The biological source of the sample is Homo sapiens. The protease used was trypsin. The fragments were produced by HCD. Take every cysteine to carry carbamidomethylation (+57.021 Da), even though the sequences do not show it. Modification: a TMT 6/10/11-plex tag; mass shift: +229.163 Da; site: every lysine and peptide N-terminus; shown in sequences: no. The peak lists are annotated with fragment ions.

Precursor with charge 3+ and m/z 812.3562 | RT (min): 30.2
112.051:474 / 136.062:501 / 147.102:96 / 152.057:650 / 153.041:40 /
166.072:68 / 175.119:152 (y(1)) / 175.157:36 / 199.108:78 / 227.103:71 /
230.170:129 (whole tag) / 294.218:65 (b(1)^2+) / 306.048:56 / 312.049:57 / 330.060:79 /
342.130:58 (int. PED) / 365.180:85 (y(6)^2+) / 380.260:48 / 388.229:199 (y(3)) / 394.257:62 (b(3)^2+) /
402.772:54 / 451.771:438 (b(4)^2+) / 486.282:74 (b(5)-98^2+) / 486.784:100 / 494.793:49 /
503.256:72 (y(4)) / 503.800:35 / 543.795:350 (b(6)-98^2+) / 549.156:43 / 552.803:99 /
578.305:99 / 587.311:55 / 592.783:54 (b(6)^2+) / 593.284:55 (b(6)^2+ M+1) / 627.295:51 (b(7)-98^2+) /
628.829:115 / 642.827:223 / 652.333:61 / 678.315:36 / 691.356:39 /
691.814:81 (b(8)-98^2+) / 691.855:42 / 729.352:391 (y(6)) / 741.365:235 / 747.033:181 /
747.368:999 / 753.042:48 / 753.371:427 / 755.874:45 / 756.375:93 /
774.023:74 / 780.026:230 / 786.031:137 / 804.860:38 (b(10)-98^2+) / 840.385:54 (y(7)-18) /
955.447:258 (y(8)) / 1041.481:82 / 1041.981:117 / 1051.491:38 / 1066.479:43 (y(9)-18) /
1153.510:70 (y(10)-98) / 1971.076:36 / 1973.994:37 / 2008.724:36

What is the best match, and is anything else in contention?
KAEDS[Phospho]DS[Phospho]EPEPEDNVR (high, 99%)

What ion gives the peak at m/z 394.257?
At m/z 394.257: b(3)^2+, corresponding to the first 3 residues (KAE), charge 2+.